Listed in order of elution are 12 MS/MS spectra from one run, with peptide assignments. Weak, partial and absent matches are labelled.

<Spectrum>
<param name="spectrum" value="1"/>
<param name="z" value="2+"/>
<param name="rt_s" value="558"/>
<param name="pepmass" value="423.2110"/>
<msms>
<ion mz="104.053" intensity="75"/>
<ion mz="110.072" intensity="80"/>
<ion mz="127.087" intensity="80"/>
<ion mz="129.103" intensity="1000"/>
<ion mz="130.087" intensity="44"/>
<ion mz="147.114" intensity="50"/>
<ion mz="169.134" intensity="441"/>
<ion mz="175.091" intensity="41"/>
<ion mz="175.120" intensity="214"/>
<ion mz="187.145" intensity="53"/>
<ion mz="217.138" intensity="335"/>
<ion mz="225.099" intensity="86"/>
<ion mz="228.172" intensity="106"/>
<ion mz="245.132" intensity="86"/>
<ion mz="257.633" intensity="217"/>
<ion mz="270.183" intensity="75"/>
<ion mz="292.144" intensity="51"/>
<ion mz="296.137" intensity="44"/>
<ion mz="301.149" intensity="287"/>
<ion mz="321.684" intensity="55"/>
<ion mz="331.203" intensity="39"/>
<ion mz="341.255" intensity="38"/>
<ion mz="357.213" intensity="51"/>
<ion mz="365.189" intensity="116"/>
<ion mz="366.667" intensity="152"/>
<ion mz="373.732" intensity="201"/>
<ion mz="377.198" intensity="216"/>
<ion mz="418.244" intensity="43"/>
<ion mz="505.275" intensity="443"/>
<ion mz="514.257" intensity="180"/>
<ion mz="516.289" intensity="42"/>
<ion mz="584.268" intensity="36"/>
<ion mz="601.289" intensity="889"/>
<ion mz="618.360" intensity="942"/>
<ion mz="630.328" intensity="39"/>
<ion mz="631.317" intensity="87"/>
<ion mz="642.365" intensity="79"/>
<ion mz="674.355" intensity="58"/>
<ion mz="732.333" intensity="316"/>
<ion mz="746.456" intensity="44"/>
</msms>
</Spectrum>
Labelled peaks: 175.120: y1 +R, 377.198: y3 +AM, 514.257: y4 +H, 257.633: y4 2+, 601.289: y5 +S, 301.149: y5 2+, 732.333: y6 +M, 366.667: y6 2+, 245.132: b2 +LM, 584.268: y5-NH3, 292.144: y5-H2O 2+, 217.138: a2, 225.099: int. SH, 296.137: int. SHA, 104.053: imm. M, 110.072: imm. H
ID: LMSHAMR, probability 99%
Precursor neutral mass: 844.407 Da
Order taken from the database: A5-M6

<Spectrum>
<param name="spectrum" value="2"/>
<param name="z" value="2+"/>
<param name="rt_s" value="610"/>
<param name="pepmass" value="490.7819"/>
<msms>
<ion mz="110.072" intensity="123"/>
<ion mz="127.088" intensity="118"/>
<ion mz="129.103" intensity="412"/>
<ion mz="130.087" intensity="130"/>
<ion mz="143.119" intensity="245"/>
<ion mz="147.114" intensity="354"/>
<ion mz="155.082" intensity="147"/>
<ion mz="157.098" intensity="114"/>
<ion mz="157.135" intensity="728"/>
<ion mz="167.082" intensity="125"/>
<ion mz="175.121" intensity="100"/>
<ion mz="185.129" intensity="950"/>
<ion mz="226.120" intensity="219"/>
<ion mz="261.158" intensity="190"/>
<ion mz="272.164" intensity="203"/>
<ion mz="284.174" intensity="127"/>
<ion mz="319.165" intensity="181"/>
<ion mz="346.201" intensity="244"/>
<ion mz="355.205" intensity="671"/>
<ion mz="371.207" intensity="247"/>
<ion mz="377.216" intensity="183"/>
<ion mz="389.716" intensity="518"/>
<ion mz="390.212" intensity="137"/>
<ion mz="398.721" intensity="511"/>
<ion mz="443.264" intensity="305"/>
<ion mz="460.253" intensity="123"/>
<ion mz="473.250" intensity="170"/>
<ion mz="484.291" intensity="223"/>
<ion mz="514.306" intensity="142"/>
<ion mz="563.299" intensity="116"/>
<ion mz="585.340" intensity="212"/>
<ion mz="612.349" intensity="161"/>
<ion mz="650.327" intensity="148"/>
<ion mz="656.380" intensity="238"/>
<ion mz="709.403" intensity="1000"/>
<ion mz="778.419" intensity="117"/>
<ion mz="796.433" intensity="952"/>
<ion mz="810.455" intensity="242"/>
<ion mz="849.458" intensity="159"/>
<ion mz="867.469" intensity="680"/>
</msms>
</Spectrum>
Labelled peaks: 147.114: y1 +K, 284.174: y2 +H, 371.207: y3 +S, 484.291: y4 +I, 612.349: y5 +Q, 709.403: y6 +P, 355.205: y6 2+, 796.433: y7 +S, 398.721: y7 2+, 867.469: y8 +A, 185.129: b2 +IA, 272.164: b3 +S, 129.103: y1-H2O, 130.087: y1-NH3, 346.201: y6-H2O 2+, 778.419: y7-H2O, 389.716: y7-H2O 2+, 390.212: y7-NH3 2+, 849.458: y8-H2O, 157.135: a2, 226.120: int. PQ, 563.299: int. PQISH, 110.072: imm. H
ID: IASPQISHK, probability 99%
Precursor neutral mass: 979.549 Da
Order taken from the database: none

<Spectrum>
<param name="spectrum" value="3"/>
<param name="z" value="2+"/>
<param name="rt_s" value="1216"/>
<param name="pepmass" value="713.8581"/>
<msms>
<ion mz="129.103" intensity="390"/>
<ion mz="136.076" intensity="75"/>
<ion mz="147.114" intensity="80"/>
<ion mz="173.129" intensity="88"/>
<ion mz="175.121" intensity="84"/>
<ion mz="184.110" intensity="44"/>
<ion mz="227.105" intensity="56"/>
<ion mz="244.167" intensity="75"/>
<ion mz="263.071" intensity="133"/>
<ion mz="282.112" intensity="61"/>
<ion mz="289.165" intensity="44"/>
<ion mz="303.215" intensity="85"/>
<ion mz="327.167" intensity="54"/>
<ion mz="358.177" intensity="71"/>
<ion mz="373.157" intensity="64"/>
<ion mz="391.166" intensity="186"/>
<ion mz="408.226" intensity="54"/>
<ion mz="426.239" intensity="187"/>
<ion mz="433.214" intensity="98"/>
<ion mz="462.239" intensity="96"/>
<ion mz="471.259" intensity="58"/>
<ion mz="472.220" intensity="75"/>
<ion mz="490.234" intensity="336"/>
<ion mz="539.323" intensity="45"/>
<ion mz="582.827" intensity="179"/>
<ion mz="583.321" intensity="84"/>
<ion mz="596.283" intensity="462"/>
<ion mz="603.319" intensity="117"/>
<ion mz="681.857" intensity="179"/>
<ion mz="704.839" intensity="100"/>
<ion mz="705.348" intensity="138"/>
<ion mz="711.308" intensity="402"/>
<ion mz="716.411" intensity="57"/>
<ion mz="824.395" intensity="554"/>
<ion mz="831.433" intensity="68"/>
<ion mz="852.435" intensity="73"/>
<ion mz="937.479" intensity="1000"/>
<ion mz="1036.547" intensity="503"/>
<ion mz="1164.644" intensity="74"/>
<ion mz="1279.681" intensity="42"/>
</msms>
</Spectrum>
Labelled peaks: 175.121: y1 +R, 289.165: y3 +GG, 433.214: y5 +GS, 596.283: y6 +Y, 711.308: y7 +D, 824.395: y8 +L, 937.479: y9 +L, 1036.547: y10 +V, 1164.644: y11 +K, 582.827: y11 2+, 1279.681: y12 +D, 263.071: b2 +M[Oxidation]D, 391.166: b3 +K, 490.234: b4 +V, 603.319: b5 +L, 716.411: b6 +L, 831.433: b7 +D, 327.167: b3-CH4SO, 373.157: b3-H2O, 426.239: b4-CH4SO, 472.220: b4-H2O, 539.323: b5-CH4SO, 462.239: a4, 681.857: p-CH4SO 2+, 705.348: p-NH3 2+, 136.076: imm. Y
ID: M[Oxidation]DKVLLDYGSGGR, probability 99%
Precursor neutral mass: 1425.702 Da
Order taken from the database: G9-S10

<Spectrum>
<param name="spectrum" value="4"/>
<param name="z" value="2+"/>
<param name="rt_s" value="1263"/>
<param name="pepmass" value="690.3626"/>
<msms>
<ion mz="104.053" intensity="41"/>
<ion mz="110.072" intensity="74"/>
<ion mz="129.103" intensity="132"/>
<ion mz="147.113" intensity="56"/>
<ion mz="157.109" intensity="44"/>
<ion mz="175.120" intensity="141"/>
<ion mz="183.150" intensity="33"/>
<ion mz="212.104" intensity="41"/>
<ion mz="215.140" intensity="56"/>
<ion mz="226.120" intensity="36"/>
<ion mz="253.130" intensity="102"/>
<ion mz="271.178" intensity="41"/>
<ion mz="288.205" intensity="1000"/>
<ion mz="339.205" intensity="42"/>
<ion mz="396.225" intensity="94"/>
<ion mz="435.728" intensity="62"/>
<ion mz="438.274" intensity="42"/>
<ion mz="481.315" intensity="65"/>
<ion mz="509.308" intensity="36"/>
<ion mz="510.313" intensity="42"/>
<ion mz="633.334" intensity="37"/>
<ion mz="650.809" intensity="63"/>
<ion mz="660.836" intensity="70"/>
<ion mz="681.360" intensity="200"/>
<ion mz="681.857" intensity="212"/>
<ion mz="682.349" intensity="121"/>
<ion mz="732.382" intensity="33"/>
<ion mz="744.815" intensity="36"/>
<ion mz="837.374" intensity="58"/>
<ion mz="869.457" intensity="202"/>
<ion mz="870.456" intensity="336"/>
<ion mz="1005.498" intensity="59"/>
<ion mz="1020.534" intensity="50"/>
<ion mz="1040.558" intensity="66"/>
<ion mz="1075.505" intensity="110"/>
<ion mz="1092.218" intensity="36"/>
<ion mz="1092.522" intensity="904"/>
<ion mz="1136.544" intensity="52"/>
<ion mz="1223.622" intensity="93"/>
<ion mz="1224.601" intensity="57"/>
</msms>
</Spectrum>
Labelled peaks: 175.120: y1 +R, 288.205: y2 +I, 1223.622: y11, 1092.522: b10, 157.109: y1-H2O, 271.178: y2-NH3, 681.360: p-H2O 2+, 104.053: imm. M, 681.857: p-H2O 2+ 13C
ID: RPAMYIGSTDIR, probability 90%
Precursor neutral mass: 1378.711 Da
Order taken from the database: P2-D10
Probable co-eluting peptide: LPQGLPPQDVSAR, charge 2, m/z 689.38; its peaks: 339.205: b3, 396.225: b4, 509.308: b5, 869.457: y8

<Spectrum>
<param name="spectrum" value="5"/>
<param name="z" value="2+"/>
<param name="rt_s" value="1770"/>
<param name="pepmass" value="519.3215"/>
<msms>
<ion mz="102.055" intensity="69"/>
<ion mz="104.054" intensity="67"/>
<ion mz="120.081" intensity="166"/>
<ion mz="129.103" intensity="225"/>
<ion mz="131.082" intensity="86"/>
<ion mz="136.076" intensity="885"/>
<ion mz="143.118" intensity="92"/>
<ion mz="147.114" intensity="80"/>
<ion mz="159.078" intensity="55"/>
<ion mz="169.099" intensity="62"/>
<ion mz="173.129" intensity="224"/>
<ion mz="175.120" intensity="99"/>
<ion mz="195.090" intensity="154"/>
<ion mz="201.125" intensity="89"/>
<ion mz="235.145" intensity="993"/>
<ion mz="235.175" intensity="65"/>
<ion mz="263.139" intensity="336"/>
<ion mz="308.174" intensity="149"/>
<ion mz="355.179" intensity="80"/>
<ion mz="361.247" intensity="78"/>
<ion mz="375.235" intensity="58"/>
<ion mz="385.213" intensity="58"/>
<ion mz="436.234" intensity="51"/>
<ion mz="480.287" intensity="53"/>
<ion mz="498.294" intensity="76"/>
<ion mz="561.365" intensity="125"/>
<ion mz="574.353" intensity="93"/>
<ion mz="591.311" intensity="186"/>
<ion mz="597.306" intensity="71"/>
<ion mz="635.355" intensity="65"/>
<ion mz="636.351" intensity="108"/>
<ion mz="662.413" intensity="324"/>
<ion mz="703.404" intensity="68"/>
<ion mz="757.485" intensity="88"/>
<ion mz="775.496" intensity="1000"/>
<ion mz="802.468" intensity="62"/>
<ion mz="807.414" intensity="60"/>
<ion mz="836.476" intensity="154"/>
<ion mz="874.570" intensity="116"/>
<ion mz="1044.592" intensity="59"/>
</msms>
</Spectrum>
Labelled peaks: 147.114: y1 +K, 361.247: y3 +TI, 561.365: y5 +SL, 662.413: y6 +T, 775.496: y7 +L, 874.570: y8 +V, 263.139: b2 +YV, 129.103: y1-H2O, 757.485: y7-H2O, 235.145: a2, 173.129: int. SL-CO, 201.125: int. SL, 136.076: imm. Y
ID: YVLTSLTIK, probability 99%
Precursor neutral mass: 1036.628 Da
Order taken from the database: S5-L6, T7-I8

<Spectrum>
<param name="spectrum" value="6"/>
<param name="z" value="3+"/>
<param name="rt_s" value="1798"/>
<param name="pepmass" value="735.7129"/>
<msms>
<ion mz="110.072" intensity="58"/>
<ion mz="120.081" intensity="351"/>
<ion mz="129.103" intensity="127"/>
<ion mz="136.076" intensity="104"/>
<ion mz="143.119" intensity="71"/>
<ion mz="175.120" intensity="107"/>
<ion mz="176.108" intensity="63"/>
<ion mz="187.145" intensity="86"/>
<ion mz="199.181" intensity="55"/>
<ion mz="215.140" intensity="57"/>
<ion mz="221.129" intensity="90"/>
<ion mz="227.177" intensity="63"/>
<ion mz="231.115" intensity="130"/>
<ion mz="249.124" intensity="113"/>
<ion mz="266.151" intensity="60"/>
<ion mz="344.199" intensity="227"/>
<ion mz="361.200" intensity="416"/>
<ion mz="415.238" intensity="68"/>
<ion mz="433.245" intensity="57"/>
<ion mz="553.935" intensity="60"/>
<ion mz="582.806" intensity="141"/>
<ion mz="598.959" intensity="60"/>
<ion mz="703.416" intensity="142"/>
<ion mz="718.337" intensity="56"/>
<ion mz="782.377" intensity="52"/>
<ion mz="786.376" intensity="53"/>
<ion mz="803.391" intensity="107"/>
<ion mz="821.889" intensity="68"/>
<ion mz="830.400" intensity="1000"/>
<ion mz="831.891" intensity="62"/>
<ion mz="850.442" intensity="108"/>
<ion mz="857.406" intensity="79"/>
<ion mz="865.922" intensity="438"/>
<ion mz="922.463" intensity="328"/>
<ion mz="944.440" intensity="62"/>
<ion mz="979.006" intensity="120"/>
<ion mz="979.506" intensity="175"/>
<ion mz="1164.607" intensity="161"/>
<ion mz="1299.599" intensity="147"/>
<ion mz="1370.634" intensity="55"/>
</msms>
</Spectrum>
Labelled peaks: 175.120: y1 +R, 361.200: y2 +W, 803.391: y6, 830.400: y15 2+, 865.922: y16 2+ +A, 922.463: y17 2+ +L, 979.006: y18 2+ +I, 249.124: b2 +FT, 786.376: y6-NH3, 821.889: y15-NH3 2+, 857.406: y16-NH3 2+, 231.115: b2-H2O, 344.199: b3-H2O, 221.129: a2, 187.145: int. TI-CO, 199.181: int. IL-CO, 215.140: int. TI, 227.177: int. IL, 120.081: imm. F, 979.506: y18 2+ 13C
ID: FTILAPSQATAVSDNGRDWR, probability 90%
Precursor neutral mass: 2204.117 Da
Order taken from the database: F1-T2, P6-D14, N15-D18

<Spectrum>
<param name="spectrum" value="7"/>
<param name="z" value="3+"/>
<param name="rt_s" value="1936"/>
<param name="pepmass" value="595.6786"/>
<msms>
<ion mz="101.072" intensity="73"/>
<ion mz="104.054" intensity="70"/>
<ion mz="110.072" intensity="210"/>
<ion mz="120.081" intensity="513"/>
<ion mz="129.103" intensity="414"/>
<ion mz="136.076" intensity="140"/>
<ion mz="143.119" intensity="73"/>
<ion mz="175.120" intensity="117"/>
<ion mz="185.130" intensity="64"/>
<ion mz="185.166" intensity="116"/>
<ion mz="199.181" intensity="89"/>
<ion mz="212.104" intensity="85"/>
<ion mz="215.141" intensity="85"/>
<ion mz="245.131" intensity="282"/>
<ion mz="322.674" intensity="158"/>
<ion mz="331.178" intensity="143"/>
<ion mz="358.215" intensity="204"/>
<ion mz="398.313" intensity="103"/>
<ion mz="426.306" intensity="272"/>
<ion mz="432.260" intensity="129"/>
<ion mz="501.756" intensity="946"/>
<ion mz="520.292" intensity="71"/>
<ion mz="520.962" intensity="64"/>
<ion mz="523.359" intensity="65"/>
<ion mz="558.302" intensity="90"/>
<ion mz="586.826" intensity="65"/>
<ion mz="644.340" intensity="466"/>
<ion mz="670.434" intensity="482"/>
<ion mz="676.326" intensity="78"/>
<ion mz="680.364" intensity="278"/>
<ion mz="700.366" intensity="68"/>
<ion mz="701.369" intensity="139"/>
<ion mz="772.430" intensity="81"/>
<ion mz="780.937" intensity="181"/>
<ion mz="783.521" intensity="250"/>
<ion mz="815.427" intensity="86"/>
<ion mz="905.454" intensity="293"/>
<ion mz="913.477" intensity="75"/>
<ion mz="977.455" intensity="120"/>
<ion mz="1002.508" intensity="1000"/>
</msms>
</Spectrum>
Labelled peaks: 175.120: y1 +R, 432.260: y3 +KE, 644.340: y5 +PD, 322.674: y5 2+, 905.454: y8 +GGF, 1002.508: y9 +P, 501.756: y9 2+, 558.302: y10 2+ +L, 680.364: y12 2+ +PF, 426.306: b4, 523.359: b5 +P, 670.434: b6 +F, 783.521: b7 +L, 398.313: a4, 185.130: int. AL, 212.104: int. PGG, 245.131: int. PF, 358.215: int. IPF, 120.081: imm. F
ID: KALIPFLPGGFPDKER, probability 99%
Precursor neutral mass: 1784.014 Da
Order taken from the database: K1-I4, G9-F11, P12-D13, K14-E15

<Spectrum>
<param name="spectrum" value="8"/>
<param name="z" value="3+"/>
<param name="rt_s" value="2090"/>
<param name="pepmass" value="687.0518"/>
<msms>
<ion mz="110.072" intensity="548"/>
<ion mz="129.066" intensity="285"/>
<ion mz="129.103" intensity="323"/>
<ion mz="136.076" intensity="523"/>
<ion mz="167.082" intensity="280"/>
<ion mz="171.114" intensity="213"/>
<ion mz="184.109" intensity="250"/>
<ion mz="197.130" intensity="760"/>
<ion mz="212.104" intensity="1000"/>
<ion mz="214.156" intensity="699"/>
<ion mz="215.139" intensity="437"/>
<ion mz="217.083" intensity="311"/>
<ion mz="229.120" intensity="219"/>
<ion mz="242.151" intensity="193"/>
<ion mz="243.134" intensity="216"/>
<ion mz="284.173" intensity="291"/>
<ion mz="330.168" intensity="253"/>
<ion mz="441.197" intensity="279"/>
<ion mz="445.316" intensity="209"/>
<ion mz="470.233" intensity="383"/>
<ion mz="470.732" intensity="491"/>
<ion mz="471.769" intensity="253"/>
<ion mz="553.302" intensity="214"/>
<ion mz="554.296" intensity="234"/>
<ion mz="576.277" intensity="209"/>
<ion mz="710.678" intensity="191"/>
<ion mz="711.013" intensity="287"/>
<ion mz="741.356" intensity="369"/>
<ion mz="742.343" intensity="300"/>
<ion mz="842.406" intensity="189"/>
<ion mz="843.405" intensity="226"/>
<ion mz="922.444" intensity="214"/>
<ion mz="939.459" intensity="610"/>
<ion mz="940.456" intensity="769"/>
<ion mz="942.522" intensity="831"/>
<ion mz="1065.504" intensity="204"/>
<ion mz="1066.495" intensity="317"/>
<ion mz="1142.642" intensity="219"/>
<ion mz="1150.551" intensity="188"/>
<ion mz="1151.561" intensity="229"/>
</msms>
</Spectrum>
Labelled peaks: 942.522: y8, 471.769: y8 2+, 1142.642: y10 +SI, 243.134: b2 +EI, 215.139: a2, 136.076: imm. Y
ID: EIYGLEVISIPTNKPMVR, probability 60%
Precursor neutral mass: 2058.134 Da
Probable co-eluting peptide: QITDLLDAAGMKYHVYDETIPNPTDENVHK, charge 5, m/z 686.34; its peaks: 242.151: b2, 284.173: y2, 741.356: y6, 842.406: y7, 939.459: y8, 1150.551: y10

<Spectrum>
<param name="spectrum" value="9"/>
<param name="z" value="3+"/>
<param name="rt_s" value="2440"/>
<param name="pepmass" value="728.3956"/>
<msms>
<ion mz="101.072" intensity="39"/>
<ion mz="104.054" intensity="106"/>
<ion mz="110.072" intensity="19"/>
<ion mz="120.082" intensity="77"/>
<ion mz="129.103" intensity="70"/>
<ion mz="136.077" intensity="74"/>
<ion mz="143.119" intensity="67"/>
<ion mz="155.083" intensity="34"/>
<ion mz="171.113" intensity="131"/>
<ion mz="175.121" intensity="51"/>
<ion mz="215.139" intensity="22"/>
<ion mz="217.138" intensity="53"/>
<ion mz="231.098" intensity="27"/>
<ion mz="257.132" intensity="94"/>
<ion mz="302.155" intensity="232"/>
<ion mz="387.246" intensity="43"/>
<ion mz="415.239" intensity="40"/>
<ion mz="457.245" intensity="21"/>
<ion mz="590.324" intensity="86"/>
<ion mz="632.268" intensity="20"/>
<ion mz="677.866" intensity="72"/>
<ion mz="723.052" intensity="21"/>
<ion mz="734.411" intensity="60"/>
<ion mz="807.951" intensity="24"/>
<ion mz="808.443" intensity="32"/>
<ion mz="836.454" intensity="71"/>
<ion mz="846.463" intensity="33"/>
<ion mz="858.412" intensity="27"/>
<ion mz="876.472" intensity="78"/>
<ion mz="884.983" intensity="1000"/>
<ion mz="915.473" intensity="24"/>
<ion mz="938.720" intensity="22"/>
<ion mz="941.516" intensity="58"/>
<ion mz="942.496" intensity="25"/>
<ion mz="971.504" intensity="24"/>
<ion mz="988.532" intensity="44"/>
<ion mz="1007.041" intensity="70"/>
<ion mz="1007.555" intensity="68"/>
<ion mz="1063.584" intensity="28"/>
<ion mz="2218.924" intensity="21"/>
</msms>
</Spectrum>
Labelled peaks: 175.121: y1 +R, 677.866: y13 2+, 734.411: y14 2+ +L, 807.951: y15 2+ +F, 836.454: y16 2+ +G, 884.983: y17 2+ +P, 941.516: y18 2+ +I, 1007.041: y19 2+ +M, 171.113: b2 +AV, 302.155: b3 +M, 415.239: b4 +I, 876.472: y17-NH3 2+, 143.119: a2, 387.246: a4, 155.083: int. PG, 104.054: imm. M, 120.082: imm. F
ID: AVMIPGFLGSNIEGALNPARR, probability 90%
Precursor neutral mass: 2182.165 Da
Order taken from the database: A1-V2, G9-R20

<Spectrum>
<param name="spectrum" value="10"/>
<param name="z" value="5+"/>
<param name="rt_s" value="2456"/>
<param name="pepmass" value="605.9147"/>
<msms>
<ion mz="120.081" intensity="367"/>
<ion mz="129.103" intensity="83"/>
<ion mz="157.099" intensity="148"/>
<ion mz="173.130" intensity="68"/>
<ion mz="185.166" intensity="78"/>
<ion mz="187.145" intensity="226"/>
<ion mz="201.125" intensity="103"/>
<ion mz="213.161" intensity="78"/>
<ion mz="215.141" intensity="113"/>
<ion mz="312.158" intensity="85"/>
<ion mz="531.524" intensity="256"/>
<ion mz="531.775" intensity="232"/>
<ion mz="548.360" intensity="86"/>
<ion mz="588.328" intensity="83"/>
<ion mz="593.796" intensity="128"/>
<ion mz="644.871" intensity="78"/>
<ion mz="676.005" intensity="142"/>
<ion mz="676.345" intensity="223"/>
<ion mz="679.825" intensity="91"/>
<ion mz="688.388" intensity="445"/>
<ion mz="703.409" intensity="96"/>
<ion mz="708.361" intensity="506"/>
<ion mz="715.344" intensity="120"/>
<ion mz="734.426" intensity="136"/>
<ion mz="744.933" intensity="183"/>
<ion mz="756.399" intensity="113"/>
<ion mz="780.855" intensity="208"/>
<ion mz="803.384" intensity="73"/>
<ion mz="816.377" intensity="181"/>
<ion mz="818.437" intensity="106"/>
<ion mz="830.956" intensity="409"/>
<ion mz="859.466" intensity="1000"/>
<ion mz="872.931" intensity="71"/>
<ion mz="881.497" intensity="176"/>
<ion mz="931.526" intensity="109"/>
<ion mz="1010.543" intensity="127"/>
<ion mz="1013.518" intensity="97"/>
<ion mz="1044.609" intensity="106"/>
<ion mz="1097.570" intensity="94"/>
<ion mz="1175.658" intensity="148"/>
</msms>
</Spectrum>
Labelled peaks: 593.796: y11 2+, 679.825: y13 2+ +GD, 715.344: y14 2+ +A, 780.855: y15 2+ +M, 816.377: y16 2+ +A, 872.931: y17 2+ +I, 1013.518: y20 2+ +PAL, 676.005: y20 3+, 708.361: y21 3+ +P, 215.141: b2 +TL, 756.399: b7, 1097.570: b10 +FPP, 187.145: a2, 120.081: imm. F, 676.345: y20 3+ 13C
ID: TLLAGWNFPPALIAMAGDHHRPDGAPGSR, probability 90%
Precursor neutral mass: 3024.537 Da
Order taken from the database: T1-L2, L3-N7, A11-L12, G17-D18, H19-R29
Probable co-eluting peptide: VGGDISIMLLDKASLER, charge 3, m/z 606.34; its peaks: 157.099: b2, 703.409: y6, 818.437: y7, 931.526: y8, 1044.609: y9

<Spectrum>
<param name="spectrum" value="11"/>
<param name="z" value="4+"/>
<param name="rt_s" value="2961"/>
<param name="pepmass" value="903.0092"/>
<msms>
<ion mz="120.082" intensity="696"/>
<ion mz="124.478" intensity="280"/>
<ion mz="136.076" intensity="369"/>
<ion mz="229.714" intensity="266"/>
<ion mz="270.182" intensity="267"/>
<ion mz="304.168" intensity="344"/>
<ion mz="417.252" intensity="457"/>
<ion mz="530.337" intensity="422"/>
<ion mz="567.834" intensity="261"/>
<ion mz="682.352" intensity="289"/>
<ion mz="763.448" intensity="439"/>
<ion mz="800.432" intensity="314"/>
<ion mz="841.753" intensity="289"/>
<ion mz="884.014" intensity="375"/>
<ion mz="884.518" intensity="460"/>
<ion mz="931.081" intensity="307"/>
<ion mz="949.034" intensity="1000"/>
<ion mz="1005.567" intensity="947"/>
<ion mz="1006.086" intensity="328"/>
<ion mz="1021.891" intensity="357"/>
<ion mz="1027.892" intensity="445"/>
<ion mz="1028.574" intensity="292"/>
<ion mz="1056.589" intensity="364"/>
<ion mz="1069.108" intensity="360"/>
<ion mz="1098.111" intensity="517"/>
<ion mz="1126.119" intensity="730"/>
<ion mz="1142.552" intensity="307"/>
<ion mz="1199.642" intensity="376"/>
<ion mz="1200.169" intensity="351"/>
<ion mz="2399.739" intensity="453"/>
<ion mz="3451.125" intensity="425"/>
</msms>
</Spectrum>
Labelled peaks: 1056.589: y10, 884.014: y17 2+, 1069.108: y20 2+ +QLE, 1126.119: y22 2+ +GG, 1199.642: y23 2+ +F, 270.182: b3 +IGV, 417.252: b4 +F, 530.337: b5 +L, 304.168: int. GVF, 120.082: imm. F, 884.518: y17 2+ 13C
ID: IGVFLPLTGQNAFGGQLELEGVQLAAKENPTVLGK, probability 60%
Precursor neutral mass: 3608.008 Da

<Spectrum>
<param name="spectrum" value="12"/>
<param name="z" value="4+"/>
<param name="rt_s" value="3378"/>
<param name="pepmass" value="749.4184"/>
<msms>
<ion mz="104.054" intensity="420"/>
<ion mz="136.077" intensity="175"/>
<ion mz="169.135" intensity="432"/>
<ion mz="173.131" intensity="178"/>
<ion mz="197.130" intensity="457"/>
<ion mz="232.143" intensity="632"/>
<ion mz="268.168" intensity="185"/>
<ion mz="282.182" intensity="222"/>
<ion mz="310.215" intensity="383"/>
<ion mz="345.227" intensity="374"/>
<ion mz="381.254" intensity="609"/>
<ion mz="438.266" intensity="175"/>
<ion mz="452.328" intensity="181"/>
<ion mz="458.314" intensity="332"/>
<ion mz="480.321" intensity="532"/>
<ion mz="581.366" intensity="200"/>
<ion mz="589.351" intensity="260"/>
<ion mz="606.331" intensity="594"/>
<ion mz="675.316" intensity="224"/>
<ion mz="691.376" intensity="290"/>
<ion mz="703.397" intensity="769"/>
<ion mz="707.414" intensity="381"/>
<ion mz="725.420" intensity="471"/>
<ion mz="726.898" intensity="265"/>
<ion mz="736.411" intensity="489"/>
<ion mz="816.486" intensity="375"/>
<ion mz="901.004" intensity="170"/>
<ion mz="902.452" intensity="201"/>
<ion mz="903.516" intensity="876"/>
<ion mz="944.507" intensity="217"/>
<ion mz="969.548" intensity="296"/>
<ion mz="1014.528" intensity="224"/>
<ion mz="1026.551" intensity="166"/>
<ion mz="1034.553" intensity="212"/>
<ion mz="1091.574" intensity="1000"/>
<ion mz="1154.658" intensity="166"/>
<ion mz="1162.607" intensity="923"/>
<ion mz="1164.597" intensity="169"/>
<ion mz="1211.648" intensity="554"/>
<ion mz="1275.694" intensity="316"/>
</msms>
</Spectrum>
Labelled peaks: 232.143: y2 +GR, 345.227: y3 +L, 458.314: y4 +L, 589.351: y5 +M, 703.397: y6 +N, 816.486: y7 +L, 903.516: y8 +S, 1034.553: y9 +M, 1091.574: y10 +G, 1162.607: y11 +A, 1275.694: y12 +I, 736.411: y14 2+ +PV, 282.182: b3 +APL, 381.254: b4 +V, 480.321: b5 +V, 581.366: b6 +T, 725.420: b8 +GS, 969.548: b10 +PF, 1026.551: b11 +G, 1211.648: b13 +QG, 707.414: b8-H2O, 452.328: a5, 169.135: int. PV-CO, 197.130: int. PV, 268.168: int. APV, 310.215: int. PLV, 104.054: imm. M
ID: APLVVTGSPFGQGLGAAPVIAGMSLNMLLGR, probability 98%
Precursor neutral mass: 2993.644 Da
Order taken from the database: A1-L3, G7-S8, P9-F10, Q12-G13, L14-A17, P18-V19, G30-R31

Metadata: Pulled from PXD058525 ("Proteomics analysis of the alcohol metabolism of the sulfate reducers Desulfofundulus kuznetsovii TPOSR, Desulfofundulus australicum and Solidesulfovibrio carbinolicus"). Label-free proteomics of sulfate-reducing bacteria grown on different alcohols as electron donors, with lactate as a non-alcohol control, to identify the alcohol dehydrogenases and aldehyde oxidoreductases used. Desulfofundulus kuznetsovii TPOSR was grown on methanol, ethanol, propanediols, butanol, pentanol and heptanol, with and without cobalt and vitamin B12. Desulfofundulus australicum and Solidesulfovibrio carbinolicus were grown on methanol, ethanol and lactate, in biological triplicates. Experimental condition: material: cells; genotype: wild type; treatment: electron donor: methanol; dose: 20 mM; medium: sulfate basal medium with cobalt and vitamin B12; time: mid-exponential phase. Digestion enzyme: trypsin. Acquisition details: instrument Orbitrap Exploris 480, fragmentation HCD.